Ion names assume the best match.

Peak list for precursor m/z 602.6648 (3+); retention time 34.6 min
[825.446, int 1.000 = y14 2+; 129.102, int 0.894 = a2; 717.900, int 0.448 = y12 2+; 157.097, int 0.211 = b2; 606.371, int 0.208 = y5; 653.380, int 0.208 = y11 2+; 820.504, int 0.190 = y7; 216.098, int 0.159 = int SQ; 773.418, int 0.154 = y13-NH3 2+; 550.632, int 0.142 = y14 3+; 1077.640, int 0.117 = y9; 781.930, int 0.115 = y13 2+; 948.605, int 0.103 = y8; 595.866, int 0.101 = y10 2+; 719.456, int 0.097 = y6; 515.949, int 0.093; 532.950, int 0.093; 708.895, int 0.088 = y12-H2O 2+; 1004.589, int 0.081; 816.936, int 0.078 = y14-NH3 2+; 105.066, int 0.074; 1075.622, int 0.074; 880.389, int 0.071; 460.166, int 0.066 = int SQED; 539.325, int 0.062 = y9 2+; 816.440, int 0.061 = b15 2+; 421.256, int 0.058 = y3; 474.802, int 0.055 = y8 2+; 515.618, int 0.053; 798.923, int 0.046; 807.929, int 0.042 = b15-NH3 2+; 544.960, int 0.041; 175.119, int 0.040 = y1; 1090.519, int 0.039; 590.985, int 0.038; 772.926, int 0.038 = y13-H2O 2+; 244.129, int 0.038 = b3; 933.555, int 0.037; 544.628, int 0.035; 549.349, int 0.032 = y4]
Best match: GVSQEDIEKTLGKVFR (near certain, 99%)
Mods: none
Monoisotopic mass: 1804.9683 Da
Precursor error: +2.4 ppm
Intensity explained: 86%
Cleavages seen: 13 of 15
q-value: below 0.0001
From protein: ROK family protein (Amuc_0590, B2UPF0)
Location: 234-249

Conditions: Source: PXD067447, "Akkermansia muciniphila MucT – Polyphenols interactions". The sample comes from Akkermansia muciniphila ATCC BAA-835. The sample: strain: MucT (ATCC BAA-835); material: cells; medium: basal medium; treatment: vehicle control; time: 12 h. Proteolysis was carried out with trypsin. The instrument was Orbitrap Exploris 480, and the fragmentation method was HCD.